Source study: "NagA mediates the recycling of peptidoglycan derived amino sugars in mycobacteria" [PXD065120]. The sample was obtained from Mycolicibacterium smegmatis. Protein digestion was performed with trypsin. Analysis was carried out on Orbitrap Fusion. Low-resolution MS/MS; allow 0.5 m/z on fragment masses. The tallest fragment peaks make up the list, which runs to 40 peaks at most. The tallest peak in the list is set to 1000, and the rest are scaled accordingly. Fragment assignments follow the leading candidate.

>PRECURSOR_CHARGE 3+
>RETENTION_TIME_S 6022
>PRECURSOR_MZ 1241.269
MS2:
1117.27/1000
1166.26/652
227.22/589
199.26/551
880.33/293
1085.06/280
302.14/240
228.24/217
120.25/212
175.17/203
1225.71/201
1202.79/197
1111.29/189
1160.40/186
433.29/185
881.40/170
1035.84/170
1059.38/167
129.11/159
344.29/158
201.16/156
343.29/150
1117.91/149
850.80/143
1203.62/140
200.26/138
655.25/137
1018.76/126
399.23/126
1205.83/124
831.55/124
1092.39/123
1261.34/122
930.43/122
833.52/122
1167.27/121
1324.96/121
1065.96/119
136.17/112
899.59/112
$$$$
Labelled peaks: 175.17 y1; 655.25 y5; 930.43 y7; 1166.26 y31^3; 227.22 b2; 199.26 a2; 1117.27 b20^2 or y30^3; 1202.79 b11 or y10; 120.25 Imm-F; 136.17 Imm-Y
Proposed sequence: LLFPGPTAEFEAHRETYGDTSSLSANQFFYGLR
Estimated probability: 0.90
Not ruled out: none
Formula: C170H245N43O52
Intensity explained: 44%
Bond coverage: 4 of 32
Protein's organism: Mycolicibacterium smegmatis
Measured neutral mass: 3720.785 Da
Stretches of unproven order: F3-N26, Q27-F28, F29-L32